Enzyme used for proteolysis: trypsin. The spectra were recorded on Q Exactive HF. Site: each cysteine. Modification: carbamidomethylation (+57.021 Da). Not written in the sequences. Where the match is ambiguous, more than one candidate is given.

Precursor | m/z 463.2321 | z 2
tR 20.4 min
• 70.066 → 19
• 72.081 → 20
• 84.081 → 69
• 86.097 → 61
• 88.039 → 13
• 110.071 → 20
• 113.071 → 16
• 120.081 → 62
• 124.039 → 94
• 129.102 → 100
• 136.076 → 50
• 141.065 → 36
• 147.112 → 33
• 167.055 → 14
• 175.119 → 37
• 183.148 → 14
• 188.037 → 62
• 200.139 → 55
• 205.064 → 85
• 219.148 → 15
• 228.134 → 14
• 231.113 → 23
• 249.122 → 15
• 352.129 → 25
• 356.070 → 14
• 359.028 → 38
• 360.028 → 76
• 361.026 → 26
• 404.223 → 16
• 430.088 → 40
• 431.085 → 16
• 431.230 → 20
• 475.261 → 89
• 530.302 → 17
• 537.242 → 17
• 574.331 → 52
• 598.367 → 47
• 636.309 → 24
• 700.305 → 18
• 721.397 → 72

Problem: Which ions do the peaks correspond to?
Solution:
- y1 +R, 175.12
- y3 +TQ, 404.22
- y4 +A, 475.26
- y5 +V, 574.33
- y6 +F, 721.40
- b2 +GM(+15.99), 205.06
- b3 +F, 352.13
- b2-CH4SO, 141.07
- precursor-CH4SO²⁺, 431.23
- imm V, 72.08
- imm F, 120.08

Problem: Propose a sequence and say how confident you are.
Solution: GM(+15.99)FVATQR (prob. 99%)

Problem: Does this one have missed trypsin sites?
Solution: It has none.